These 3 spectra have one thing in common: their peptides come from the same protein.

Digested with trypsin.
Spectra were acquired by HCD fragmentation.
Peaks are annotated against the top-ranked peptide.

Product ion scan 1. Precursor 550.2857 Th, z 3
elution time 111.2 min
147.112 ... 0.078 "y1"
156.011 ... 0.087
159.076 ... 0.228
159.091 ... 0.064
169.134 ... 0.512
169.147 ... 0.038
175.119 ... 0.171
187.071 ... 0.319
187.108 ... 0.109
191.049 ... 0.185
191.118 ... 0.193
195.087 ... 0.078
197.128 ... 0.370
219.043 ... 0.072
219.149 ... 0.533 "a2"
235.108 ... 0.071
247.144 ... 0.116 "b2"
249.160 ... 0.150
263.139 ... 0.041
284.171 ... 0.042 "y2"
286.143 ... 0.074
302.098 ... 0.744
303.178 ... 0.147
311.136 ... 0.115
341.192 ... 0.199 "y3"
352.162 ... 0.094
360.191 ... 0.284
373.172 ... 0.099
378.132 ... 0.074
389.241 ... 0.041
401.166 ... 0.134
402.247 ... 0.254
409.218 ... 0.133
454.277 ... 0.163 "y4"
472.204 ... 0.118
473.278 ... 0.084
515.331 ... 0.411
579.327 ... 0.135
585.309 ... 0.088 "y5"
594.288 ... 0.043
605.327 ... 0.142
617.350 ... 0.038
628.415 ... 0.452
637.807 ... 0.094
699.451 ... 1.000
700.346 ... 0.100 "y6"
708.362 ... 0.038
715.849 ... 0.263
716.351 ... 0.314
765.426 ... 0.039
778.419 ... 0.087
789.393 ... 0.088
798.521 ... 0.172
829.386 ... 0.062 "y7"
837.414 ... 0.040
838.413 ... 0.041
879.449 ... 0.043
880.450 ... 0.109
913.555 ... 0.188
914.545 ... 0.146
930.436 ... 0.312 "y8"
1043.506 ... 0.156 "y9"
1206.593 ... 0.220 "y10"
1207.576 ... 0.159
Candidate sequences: {"FVPVYITEN(deam)MIGHK": "98%"}

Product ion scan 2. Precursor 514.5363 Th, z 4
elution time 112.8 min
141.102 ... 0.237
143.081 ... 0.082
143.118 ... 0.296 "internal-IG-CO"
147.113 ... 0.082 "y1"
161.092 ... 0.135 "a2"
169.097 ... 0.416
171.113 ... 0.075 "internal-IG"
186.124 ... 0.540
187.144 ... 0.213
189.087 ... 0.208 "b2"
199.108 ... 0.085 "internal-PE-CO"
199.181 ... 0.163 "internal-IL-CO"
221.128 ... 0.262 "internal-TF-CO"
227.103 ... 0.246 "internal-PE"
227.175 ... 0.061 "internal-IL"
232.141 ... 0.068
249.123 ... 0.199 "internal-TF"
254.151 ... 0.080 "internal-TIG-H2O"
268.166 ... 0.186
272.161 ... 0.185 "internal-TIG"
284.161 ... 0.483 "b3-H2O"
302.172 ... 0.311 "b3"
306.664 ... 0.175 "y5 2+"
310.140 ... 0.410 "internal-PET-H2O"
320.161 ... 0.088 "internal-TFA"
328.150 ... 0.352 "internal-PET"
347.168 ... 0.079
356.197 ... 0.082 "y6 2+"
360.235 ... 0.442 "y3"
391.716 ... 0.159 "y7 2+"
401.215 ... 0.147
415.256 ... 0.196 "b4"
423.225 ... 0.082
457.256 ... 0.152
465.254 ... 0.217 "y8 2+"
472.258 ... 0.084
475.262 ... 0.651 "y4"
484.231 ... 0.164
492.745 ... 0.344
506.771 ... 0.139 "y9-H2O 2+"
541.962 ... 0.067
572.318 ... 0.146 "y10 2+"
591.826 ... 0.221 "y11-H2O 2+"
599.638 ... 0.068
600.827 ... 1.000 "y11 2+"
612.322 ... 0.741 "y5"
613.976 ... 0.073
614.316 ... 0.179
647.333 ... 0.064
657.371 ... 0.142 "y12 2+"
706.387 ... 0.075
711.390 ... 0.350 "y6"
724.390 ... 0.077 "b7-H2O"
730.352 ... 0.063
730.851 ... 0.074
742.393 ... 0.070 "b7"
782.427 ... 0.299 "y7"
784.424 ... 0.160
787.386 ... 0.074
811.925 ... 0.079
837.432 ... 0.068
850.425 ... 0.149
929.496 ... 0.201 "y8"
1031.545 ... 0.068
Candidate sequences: {"STILPETIGLTFAVHN(deam)GRK": "99%"}

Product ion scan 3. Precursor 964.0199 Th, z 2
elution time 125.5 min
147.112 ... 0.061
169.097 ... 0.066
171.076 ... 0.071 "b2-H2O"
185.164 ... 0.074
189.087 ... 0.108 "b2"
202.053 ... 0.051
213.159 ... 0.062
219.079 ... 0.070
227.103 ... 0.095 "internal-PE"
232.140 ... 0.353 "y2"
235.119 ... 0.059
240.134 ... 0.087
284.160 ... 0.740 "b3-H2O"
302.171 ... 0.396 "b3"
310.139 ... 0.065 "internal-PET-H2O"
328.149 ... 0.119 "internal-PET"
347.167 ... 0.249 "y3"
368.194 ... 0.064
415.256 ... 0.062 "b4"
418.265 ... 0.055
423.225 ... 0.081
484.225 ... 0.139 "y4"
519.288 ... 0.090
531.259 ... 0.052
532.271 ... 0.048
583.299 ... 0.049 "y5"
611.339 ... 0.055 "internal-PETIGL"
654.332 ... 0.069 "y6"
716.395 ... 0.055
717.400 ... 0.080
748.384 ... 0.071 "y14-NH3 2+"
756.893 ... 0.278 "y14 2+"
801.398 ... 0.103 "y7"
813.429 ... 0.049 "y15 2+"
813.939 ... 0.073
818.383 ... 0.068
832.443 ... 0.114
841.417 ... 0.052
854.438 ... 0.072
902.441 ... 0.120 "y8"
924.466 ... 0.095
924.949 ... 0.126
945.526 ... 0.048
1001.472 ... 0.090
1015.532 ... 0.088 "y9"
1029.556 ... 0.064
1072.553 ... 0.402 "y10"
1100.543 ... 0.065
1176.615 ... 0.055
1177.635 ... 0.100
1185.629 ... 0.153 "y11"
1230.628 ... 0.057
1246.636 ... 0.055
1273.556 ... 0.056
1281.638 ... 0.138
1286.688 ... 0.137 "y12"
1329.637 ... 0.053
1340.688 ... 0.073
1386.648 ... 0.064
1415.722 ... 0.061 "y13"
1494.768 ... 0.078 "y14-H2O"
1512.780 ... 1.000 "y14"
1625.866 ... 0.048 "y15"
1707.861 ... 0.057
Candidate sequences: {"STILPETIGLTFAVHN(deam)GR": "99%"}

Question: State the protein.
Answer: Small ribosomal subunit protein uS19 (rpsS, Q6MJ18, Bdellovibrio bacteriovorus).

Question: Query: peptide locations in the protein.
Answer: STILPETIGLTFAVHNGR (38-55), STILPETIGLTFAVHNGRK (38-56), FVPVYITENMIGHK (57-70).

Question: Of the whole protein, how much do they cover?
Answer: They account for 33 of the protein's 95 residues (35%).